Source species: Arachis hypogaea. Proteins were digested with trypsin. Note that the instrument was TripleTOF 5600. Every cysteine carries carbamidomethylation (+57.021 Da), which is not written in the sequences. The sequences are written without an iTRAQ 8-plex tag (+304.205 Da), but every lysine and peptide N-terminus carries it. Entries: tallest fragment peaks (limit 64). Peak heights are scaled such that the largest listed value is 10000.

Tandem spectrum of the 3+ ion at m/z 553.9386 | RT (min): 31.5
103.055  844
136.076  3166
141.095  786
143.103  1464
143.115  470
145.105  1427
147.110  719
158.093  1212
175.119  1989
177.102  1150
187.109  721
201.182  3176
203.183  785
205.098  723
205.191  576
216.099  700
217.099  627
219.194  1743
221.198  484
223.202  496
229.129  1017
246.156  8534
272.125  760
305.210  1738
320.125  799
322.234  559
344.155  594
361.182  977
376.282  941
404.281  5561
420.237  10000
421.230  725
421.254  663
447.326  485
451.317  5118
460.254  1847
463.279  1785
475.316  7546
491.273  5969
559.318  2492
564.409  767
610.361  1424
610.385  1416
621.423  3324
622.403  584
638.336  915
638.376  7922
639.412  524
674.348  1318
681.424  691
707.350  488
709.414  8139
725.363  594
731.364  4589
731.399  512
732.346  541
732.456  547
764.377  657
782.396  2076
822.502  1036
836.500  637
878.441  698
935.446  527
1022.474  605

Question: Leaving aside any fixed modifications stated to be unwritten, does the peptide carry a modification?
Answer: No, none to report.

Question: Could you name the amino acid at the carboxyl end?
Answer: Arginine, written R.

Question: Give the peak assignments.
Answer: {"158.093": "y1-NH3", "175.119": "y1", "177.102": "internal-GF-CO", "205.098": "internal-GF", "229.129": "y2-NH3", "246.156": "y2", "272.125": "internal-GDV", "305.210": "tag ion", "320.125": "internal-FGD", "344.155": "y3-NH3", "361.182": "y3", "420.237": "b1", "460.254": "y4", "463.279": "a2", "491.273": "b2", "559.318": "y5", "610.361": "a3", "638.336": "b3", "674.348": "y6", "707.350": "b4-H2O", "725.363": "b4", "731.364": "y7", "764.377": "b5-H2O", "782.396": "b5", "878.441": "y8", "935.446": "y9", "1022.474": "y10"}

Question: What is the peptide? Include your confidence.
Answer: DAFSGFGDVVDAR
Match confidence: 99%
Likely interfering peptide: VAYALSQGLK, 3+, precursor 553.33. Ions: y1 451.317, b2 475.316, y2 564.409, y3 621.423, b3 638.376, b4 709.414, b5 822.502